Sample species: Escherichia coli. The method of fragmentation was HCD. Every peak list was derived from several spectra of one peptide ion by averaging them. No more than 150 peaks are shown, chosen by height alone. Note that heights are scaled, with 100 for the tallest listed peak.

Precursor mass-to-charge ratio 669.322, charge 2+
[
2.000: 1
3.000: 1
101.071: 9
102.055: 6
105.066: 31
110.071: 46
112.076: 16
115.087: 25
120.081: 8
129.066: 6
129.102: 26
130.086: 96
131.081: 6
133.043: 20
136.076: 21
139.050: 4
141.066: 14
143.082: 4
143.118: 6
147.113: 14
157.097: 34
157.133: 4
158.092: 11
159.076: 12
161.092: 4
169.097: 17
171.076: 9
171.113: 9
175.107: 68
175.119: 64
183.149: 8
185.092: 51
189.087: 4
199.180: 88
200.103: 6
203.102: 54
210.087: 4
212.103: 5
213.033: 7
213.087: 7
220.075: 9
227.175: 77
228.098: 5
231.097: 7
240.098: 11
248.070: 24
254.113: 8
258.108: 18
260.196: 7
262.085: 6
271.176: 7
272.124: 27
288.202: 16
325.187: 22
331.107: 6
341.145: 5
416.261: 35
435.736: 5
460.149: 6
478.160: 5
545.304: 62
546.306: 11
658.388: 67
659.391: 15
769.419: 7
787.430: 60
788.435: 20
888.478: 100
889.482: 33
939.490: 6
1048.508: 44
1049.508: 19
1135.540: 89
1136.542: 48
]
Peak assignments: y1 175.119 | y2 288.202 | y3 416.261 | y4 545.304 | y5 658.388 | y6 787.430 | y7 888.478 | y8 1048.508 | y9 1135.540 | b2 203.102 | y1-NH3 158.092 | y2-NH3 271.176 | y6-H2O 769.419 | y7-H2O++ 435.736 | b2-H2O 185.092 | b3-H2O 272.124 | a2 175.107 | int. TS-CO 161.092 | int. TS-H2O 171.076 | int. TS 189.087 | int. TE-H2O 213.087 | int. SC(cam)-CO 220.075 | int. TE 231.097 | int. EQ-H2O 240.098 | int. SC(cam) 248.070 | int. EQ 258.108 | int. C(cam)T 262.085 | int. SC(cam)TE 478.160 | immonium Q 101.071 | immonium E 102.055 | immonium C(cam) 133.043 | y4 isotope 546.306 | y5 isotope 659.391 | y6 isotope 788.435 | y7 isotope 889.482 | y8 isotope 1049.508 | y9 isotope 1136.542
Proposed peptide: TTSC(cam)TEIEQLR
Estimated confidence: 99%
Not ruled out: none
Mods: carbamidomethylation on C4
Formula: C53H92N16O22S
Order not shown by the fragments: none